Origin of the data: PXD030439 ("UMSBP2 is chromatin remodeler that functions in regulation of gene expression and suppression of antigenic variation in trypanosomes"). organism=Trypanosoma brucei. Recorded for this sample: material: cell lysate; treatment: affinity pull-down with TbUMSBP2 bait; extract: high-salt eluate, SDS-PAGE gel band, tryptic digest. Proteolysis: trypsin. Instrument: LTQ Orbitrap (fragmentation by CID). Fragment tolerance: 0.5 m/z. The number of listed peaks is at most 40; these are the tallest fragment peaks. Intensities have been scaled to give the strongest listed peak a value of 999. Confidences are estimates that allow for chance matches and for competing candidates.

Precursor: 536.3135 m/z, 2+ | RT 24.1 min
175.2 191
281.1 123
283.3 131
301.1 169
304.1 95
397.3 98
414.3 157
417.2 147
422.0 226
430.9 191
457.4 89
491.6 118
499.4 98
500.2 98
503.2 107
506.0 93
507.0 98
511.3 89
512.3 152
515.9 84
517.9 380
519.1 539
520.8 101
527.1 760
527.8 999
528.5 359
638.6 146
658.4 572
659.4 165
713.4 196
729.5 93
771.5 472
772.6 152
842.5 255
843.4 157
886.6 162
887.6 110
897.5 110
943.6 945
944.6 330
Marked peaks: 175.2 is y1+, 283.3 is b3-H2O+, 301.1 is b3+, 304.1 is y2+, 397.3 is b4-NH3+, 414.3 is b4+, 417.2 is y3+, 658.4 is y5+, 659.4 is y5+ 13C, 771.5 is y6+, 772.6 is y6+ 13C, 886.6 is y7+, 887.6 is y7+ 13C, 897.5 is b8+, 943.6 is y8+, 944.6 is y8+ 13C
Suggested sequence: KGDIIQLER
Reliability: 99%
Modifications: none; Molecular formula: C46H82N14O15; Theoretical neutral mass: 1070.6084 Da; Bond coverage: 7 of 8; Protein's organism: Trypanosoma brucei; Precursor neutral mass: 1070.612 Da